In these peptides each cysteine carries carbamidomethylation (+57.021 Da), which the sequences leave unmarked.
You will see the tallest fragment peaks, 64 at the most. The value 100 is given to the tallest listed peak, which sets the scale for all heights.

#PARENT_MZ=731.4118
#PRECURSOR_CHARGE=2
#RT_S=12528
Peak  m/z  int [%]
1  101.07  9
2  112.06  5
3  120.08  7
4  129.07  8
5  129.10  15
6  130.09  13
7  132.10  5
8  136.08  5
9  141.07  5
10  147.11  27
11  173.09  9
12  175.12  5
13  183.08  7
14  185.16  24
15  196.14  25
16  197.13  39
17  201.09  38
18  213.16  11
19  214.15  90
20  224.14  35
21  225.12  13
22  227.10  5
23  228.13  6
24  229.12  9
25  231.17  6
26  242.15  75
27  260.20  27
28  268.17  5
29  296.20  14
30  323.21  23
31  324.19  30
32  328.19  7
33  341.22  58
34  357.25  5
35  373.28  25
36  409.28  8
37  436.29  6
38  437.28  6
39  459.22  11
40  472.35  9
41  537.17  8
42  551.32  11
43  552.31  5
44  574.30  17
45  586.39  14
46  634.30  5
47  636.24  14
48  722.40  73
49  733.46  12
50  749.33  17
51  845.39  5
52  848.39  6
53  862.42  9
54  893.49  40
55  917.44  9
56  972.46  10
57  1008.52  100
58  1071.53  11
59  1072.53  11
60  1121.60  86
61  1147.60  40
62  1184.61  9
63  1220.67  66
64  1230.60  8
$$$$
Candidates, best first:
  QLVIDCFNVLLK - 0.99
Modifications: only the fixed ones
Formula: C67H112N16O18S
Calculated monoisotopic mass: 1460.8061 Da
Precursor mass error: +2.0 ppm
Matched intensity: 73%
Bonds covered: 10 of 11
Peaks accounted for:
147.11  y1
260.20  y2
373.28  y3
472.35  y4
586.39  y5
733.46  y6
893.49  y7
1008.52  y8
1121.60  y9
1220.67  y10
242.15  b2
341.22  b3
129.10  y1-H2O
130.09  y1-NH3
224.14  b2-H2O
225.12  b2-NH3
323.21  b3-H2O
324.19  b3-NH3
436.29  b4-H2O
437.28  b4-NH3
551.32  b5-H2O
552.31  b5-NH3
972.46  b8-H2O
1071.53  b9-H2O
1184.61  b10-H2O
101.07  a1
214.15  a2
722.40  precursor-H2O 2+
185.16  internal-LV-CO
213.16  internal-LV
229.12  internal-ID
328.19  internal-VID
537.17  internal-DCFN
120.08  imm(F)

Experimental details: The sample was digested using trypsin. Fragment spectra were generated by HCD and measured on Q Exactive.